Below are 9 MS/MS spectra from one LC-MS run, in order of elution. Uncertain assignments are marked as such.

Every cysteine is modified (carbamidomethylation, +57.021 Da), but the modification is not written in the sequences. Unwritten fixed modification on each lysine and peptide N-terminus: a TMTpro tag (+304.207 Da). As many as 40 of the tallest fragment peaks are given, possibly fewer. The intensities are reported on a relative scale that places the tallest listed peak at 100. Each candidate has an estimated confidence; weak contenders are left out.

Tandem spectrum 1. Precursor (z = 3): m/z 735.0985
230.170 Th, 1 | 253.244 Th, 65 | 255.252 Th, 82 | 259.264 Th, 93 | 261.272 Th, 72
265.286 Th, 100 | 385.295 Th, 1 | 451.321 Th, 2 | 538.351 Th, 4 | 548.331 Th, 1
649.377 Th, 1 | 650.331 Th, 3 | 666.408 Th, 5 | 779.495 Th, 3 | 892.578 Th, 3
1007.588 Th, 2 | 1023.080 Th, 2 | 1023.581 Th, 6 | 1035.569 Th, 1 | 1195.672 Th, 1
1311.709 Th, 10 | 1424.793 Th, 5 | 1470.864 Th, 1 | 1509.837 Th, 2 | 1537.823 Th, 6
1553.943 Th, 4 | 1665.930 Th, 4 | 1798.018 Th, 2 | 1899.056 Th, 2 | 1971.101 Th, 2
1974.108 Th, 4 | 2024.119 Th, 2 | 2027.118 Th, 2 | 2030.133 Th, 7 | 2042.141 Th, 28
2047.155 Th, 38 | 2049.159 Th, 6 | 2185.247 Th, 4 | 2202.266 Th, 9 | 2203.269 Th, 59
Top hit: TEDNKDLIQSK
Match confidence: probable, 90%
Identified fragments: y_1 451.321, y_2 538.351, y_3-NH3 649.377, b_3 650.331, y_3 666.408, y_4 779.495, y_5 892.578, b_6 1311.709, b_7 1424.793, y_8 1553.943, b_9 1665.930, y_10 1798.018, prec 2203.269

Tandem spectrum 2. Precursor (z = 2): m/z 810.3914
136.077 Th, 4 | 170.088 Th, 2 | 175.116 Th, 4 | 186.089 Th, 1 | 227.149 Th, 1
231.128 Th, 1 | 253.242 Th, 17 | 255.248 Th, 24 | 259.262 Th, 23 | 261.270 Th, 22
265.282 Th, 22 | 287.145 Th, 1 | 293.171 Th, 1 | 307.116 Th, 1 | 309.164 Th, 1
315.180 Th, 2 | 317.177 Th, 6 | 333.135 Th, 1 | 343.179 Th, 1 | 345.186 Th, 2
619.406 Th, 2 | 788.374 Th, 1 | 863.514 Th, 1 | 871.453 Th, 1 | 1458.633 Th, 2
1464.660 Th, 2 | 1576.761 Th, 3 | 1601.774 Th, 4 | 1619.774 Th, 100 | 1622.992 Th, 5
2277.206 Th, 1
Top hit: STYGWTANMER
Match confidence: uncertain, 60%
Identified fragments: imm(Y) 136.077, y_1 175.116, prec 1619.774

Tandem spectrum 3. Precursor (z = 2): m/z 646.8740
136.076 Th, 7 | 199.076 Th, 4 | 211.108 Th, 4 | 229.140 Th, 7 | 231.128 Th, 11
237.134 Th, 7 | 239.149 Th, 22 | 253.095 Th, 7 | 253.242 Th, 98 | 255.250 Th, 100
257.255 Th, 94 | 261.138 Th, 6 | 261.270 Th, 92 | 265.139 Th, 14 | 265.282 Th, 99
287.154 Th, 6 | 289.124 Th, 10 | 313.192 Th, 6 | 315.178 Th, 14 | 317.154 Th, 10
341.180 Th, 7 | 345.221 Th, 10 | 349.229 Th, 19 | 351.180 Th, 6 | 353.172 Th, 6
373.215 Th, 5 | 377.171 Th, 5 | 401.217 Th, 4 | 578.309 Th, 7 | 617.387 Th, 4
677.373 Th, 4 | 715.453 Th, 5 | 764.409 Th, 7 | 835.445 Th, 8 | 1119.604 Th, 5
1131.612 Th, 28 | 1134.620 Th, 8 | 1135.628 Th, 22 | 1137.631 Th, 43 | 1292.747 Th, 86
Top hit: GSEVSALLGR
Match confidence: favoured, 65%
Identified fragments: y_3 345.221, b_3 578.309, b_4 677.373, y_7 715.453, b_5 764.409, b_6 835.445, prec 1292.747

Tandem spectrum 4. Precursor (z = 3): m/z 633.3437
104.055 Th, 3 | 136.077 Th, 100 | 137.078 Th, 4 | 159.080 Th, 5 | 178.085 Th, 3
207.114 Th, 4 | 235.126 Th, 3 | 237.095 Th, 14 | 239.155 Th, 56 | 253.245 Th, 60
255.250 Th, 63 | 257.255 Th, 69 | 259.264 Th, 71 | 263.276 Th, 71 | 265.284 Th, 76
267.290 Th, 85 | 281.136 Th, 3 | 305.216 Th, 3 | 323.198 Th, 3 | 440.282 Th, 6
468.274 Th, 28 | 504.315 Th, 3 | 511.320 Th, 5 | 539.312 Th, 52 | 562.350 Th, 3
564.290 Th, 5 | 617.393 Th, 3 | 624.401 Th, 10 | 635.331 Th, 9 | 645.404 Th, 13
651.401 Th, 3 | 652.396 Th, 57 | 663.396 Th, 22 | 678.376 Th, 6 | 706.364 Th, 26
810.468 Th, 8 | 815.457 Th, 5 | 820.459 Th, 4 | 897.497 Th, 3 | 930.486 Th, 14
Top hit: YALYDASFET(-18.01)K
Match confidence: favoured, 65%
Other contenders: YALYDASFE(-18.01)TK (outside chance, 25%)
Identified fragments (best match): imm(Y) 136.077, y_3-H2O(2+) 323.198, a_1 440.282, b_1 468.274, a_2 511.320, b_2 539.312, a_3 624.401, b_3 652.396, y_3 663.396, y_4 810.468, b_4 815.457, y_5 897.497, b_5 930.486

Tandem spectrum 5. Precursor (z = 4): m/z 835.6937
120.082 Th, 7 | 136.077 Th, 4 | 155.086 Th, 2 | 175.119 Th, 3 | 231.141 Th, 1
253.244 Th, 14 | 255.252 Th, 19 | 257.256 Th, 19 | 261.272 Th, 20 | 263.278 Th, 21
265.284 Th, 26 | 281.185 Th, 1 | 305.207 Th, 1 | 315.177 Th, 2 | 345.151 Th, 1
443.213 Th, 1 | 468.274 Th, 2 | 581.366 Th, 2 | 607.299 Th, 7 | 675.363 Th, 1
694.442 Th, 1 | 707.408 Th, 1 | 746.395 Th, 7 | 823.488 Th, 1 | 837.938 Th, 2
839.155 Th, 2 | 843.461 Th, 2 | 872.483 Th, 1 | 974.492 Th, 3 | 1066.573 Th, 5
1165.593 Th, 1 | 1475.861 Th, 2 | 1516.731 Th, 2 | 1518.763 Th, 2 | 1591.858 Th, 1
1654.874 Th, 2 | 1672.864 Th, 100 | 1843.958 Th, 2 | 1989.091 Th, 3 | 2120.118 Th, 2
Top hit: PSADAPMFVMGVNQDKYDNSLK
Match confidence: probable, 90%
Identified fragments: imm(F) 120.082, imm(Y) 136.077, b_4 675.363, b_5 746.395, b_6 843.461, b_7 974.492, y_7 1475.861, y_12 1989.091, y_13 2120.118

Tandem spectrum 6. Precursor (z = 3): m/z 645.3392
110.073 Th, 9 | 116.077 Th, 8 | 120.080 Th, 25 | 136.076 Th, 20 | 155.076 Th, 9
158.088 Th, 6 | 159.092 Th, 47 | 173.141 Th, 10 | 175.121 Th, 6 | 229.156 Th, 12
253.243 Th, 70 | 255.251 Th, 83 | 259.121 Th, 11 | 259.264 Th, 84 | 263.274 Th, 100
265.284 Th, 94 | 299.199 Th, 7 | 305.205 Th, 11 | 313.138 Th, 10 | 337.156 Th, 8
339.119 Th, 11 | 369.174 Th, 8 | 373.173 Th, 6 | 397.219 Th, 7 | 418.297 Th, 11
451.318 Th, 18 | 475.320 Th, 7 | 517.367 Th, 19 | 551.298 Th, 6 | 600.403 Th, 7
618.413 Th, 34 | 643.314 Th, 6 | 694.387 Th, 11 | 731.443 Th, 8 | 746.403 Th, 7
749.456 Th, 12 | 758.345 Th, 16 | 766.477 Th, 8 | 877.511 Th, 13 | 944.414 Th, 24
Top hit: LVTMQIWDT(-18.01)AGQER
Match confidence: uncertain, 60%
Other contenders: LVTMQIWDTAGQE(-18.01)R (outside chance, 20%)
Identified fragments (best match): imm(W) 159.092, y_1 175.121, b_1 418.297, b_2 517.367, b_3-H2O 600.403, b_3 618.413, y_6 643.314, b_4-H2O 731.443, b_4 749.456, y_7 758.345, b_5 877.511, y_8 944.414

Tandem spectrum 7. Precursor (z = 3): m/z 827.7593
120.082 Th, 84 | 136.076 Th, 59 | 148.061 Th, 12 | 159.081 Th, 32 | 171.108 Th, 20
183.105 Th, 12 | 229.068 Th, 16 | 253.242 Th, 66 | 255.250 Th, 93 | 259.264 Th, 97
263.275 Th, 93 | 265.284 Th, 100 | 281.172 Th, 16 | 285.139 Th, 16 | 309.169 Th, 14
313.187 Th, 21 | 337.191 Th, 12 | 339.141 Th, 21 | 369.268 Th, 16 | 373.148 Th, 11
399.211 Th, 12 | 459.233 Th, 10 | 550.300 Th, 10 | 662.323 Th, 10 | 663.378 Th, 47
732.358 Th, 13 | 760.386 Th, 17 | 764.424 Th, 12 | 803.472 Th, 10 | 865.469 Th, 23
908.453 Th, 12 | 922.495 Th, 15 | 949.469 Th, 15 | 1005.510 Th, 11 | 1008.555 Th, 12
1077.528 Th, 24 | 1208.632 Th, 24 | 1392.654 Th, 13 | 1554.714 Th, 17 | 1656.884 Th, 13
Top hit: NMITGTSQADCAVLIVAAGVGE
Match confidence: probable, 90%
Identified fragments: y_1 148.061, b_2 550.300, b_3 663.378, b_4 764.424, b_6 922.495, b_9 1208.632, b_12 1554.714

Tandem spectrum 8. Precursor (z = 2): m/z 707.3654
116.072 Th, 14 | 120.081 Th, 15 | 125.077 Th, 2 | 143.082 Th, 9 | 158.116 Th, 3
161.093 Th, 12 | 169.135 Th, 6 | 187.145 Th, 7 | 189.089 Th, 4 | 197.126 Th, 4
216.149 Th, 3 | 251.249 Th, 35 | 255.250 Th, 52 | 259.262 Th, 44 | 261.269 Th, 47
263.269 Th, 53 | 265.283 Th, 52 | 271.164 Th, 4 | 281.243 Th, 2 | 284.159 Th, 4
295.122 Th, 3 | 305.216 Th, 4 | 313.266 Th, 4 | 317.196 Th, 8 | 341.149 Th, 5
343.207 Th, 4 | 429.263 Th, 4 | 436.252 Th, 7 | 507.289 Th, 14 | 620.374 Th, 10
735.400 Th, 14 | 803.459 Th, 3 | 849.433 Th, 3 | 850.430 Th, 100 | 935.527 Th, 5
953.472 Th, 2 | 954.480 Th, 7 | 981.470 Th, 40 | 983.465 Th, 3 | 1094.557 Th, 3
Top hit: MALDDMISTL
Match confidence: secure, 99%
Identified fragments: whole tag 305.216, b_1 436.252, b_2 507.289, b_3 620.374, b_4 735.400, b_5 850.430, a_6 953.472, b_6 981.470, b_7 1094.557

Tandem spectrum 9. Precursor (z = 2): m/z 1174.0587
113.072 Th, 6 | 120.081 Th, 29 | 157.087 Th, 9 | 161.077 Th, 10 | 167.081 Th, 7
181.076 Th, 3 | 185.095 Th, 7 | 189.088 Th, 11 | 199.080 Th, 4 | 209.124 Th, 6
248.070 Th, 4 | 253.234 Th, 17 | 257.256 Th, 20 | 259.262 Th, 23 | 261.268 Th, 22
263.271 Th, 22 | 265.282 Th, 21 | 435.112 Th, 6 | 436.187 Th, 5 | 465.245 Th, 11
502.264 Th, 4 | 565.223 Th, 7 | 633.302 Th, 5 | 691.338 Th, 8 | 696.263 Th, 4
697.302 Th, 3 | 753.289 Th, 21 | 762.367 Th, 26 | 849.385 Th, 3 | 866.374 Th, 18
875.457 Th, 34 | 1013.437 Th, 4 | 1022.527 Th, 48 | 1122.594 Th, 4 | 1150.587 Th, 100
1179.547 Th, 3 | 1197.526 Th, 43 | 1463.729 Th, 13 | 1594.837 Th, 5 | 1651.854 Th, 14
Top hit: CPEALFQPSFLGMESCGI
Match confidence: secure, 99%
Identified fragments: imm(F) 120.081, int. SC 248.070, y_4 436.187, b_1 465.245, int. PSFLG 502.264, y_5 565.223, int. PSFLGM 633.302, b_3 691.338, y_6 696.263, y_7 753.289, b_4 762.367, y_8 866.374, b_5 875.457, y_9 1013.437, b_6 1022.527, a_7 1122.594, b_7 1150.587, y_11 1197.526, b_10-H2O 1463.729, b_11 1594.837, b_12 1651.854

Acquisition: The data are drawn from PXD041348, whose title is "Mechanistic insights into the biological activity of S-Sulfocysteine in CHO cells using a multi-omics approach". The sample comes from Cricetulus griseus. Sample conditions: run type: fraction series; strain: CHO-K1 GS; material: cells; extract: tryptic peptides, high pH reversed-phase fraction; fraction: fraction 3. The enzyme used for digestion was trypsin. Instrument used: timsTOF Pro.